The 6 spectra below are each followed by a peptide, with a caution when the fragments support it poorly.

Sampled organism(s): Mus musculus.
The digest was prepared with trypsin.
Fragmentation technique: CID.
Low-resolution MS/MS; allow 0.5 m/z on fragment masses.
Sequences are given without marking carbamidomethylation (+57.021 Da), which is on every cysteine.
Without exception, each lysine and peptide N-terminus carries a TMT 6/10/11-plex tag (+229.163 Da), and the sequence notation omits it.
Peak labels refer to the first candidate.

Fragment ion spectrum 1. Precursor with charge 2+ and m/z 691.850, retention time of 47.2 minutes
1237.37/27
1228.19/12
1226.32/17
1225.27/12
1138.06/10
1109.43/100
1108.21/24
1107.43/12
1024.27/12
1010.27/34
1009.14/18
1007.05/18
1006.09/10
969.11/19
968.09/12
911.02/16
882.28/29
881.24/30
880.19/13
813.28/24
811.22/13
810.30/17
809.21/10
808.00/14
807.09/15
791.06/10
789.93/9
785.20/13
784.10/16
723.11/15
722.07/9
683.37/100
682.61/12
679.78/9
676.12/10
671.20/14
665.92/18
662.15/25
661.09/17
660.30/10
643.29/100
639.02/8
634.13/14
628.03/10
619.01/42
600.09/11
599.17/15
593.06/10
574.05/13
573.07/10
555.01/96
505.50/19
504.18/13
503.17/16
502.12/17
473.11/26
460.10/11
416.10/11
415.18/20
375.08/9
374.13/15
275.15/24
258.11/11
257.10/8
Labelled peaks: 473.11 y4
Top candidate: FSEEGMINAR, probability 40%

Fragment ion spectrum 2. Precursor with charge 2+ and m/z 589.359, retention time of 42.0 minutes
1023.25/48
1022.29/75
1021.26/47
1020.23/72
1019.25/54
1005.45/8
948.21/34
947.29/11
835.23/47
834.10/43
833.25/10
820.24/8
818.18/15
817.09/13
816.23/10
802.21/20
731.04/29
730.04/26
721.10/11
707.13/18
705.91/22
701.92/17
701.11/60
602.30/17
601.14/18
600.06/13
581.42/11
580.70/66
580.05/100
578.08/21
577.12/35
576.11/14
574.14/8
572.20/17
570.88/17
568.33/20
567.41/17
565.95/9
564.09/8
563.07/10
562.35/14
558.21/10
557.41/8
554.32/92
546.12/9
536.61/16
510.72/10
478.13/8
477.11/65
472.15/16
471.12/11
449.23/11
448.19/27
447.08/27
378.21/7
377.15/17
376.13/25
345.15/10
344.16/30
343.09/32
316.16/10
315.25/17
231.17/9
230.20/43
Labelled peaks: nothing assigned
Top candidate: unassigned

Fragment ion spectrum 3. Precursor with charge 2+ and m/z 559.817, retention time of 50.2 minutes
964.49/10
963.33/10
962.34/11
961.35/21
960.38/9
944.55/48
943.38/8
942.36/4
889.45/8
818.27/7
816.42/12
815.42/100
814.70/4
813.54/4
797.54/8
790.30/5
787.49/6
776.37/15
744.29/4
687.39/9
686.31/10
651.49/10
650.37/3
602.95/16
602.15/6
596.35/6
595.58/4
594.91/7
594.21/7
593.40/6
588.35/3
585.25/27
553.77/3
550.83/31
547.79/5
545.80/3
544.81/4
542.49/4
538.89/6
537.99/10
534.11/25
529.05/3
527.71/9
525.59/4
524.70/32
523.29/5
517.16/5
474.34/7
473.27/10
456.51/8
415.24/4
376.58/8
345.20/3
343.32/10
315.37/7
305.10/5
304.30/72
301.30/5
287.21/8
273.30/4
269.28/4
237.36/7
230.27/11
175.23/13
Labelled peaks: 175.23 y1 +R, 304.30 y2 +E, 534.11 y4 +TE, 776.37 y6 +LE, 343.32 b1 +L, 456.51 b2 +L, 585.25 b3 +E, 686.31 b4 +T, 815.42 b5 +E, 944.55 b6 +E, 287.21 y2-NH3, 415.24 y3-H2O, 517.16 y4-NH3, 797.54 b5-H2O, 315.37 a1, 787.49 a5, 550.83 parent-H2O++, 816.42 b5 isotope
Top candidate: LLETEER, probability 85%
Calculated mass: 1117.6182 Da
Order not shown by the fragments: none

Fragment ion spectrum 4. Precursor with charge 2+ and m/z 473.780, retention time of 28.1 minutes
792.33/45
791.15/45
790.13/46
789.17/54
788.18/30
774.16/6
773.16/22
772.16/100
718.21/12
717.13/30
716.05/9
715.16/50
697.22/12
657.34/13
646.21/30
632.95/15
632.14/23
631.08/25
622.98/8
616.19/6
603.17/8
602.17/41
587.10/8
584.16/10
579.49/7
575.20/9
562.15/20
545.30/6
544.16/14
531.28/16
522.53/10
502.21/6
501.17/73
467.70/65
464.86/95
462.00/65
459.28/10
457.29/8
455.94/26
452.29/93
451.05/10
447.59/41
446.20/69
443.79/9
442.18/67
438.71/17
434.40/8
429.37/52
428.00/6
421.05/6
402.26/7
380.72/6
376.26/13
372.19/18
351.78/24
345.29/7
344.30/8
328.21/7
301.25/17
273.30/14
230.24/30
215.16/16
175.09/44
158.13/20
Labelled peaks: 175.09 y1 +R, 446.20 y4 +TLG, 575.20 y5 +E, 646.21 y6 +A, 301.25 b1 +A, 372.19 b2 +A, 501.17 b3 +E, 602.17 b4 +T, 715.16 b5 +L, 772.16 b6 +G, 328.21 y3-NH3, 428.00 y4-H2O, 584.16 b4-H2O, 697.22 b5-H2O, 344.30 a2, 464.86 parent-H2O++, 502.21 b3 isotope, 603.17 b4 isotope, 716.05 b5 isotope, 773.16 b6 isotope
Top candidate: AAETLGR, probability 90%
Calculated mass: 945.5446 Da
Order not shown by the fragments: none

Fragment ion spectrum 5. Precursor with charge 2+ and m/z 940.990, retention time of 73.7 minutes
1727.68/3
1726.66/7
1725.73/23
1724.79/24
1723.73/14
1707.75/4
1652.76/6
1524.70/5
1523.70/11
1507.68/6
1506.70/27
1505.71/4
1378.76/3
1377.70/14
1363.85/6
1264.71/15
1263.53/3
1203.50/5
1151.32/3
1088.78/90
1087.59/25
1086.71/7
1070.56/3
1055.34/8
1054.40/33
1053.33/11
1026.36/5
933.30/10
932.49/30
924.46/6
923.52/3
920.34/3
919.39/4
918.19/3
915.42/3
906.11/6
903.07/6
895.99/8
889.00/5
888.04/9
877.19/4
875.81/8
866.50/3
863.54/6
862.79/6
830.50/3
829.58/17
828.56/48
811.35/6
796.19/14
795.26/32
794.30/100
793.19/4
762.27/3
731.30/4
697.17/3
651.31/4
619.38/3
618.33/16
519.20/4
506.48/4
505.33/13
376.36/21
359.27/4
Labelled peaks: nothing assigned
Top candidate: no confident match

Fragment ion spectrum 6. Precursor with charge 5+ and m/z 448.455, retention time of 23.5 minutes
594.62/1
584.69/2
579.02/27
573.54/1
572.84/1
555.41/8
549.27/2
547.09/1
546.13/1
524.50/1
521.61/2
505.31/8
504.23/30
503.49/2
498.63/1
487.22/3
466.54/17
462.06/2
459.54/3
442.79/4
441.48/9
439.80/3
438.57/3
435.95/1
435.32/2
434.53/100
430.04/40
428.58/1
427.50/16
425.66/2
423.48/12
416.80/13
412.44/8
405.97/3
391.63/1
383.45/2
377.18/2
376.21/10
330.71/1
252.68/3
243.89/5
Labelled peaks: nothing assigned
Top candidate: unassigned